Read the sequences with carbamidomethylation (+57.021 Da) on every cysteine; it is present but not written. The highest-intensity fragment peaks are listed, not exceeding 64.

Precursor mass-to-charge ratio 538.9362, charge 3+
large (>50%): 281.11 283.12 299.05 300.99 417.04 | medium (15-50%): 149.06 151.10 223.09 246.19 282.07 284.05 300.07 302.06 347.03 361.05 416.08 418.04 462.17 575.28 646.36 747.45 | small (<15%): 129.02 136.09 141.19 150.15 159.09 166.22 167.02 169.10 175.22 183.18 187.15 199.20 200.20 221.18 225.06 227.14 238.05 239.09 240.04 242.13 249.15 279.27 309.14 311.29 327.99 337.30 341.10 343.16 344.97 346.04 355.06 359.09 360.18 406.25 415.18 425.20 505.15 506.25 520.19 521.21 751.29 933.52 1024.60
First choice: ESEPAPASVTALTDAR (99%)
Formula: C67H111N19O27
Precursor error: -1.8 ppm
Source protein: Heat shock factor protein 1 (HSF1, Q00613)
Position in protein: 337-352
Protein's organism: Homo sapiens
Neutral mass: 1613.787 Da
Order not shown by the fragments: E1-E3, P4-A7, S8-V9
Peak annotations:
- y_1, 175.22
- b_2-H2O, 199.20
- y_2, 246.19
- y_3-H2O, 343.16
- b_3, 346.04
- y_3, 361.05
- b_4-H2O, 425.20
- y_4, 462.17
- b_11++, 521.21
- y_5, 575.28
- y_6, 646.36
- y_7, 747.45
- b_8-H2O, 751.29
- y_9, 933.52

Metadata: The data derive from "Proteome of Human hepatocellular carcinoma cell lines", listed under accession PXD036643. The sample originates from Homo sapiens. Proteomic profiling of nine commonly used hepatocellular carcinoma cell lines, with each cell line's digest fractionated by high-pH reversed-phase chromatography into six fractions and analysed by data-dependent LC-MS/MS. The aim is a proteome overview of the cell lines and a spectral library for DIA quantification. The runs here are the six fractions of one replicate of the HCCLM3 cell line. Experimental condition: run type: fraction series; strain: HCCLM3; material: cultured cells; health: hepatocellular carcinoma; medium: DMEM with 10% fetal bovine serum; extract: whole-cell lysate tryptic peptides, high-pH reversed-phase fractionated; fraction: 2. Proteolysis: trypsin. The instrument in this experiment was Q Exactive HF; ions were fragmented by HCD. Expect fragment mass errors of up to 0.5 m/z.